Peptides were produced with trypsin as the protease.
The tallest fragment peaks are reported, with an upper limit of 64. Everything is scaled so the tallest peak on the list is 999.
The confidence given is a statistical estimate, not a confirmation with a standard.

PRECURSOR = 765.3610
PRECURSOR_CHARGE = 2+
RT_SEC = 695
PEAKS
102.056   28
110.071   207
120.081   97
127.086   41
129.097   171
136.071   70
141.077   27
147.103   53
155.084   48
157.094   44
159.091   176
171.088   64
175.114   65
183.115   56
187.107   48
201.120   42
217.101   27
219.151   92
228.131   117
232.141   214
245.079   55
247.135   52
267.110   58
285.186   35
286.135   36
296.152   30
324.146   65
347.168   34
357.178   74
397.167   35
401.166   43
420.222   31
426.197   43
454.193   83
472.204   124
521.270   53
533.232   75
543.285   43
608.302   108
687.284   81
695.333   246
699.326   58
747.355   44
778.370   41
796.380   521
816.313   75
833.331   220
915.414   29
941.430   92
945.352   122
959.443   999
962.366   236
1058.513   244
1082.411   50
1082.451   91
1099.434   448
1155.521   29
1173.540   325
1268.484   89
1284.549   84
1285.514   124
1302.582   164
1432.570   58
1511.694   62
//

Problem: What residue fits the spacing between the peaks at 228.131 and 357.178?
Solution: The gap equals 129.047 and corresponds to glutamate (E), which has a residue mass of 129.043.

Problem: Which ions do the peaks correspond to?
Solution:
imm(E): 102.056
b3: 228.131
int ED: 245.079
b4: 357.178
int GVED: 401.166
y4: 420.222
b5-H2O: 454.193
b5: 472.204
y5: 521.270
y6: 608.302
y7: 695.333
y8-H2O: 778.370
y8: 796.380
y9-H2O: 941.430
y9: 959.443
y10: 1058.513
y11-H2O: 1155.521
y11: 1173.540
y12: 1302.582

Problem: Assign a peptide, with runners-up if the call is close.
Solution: {"AGVEDVYTSSTGSTR": "99%"}

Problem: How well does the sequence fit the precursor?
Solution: Calculated m/z 765.3575 implies an error of +4.5 ppm.

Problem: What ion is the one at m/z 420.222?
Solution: That peak, m/z 420.222, is y4: the last 4 residues (GSTR), charge 1+.

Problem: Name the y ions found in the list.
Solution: y4, y5, y6, y7, y8, y9, y10, y11 and y12.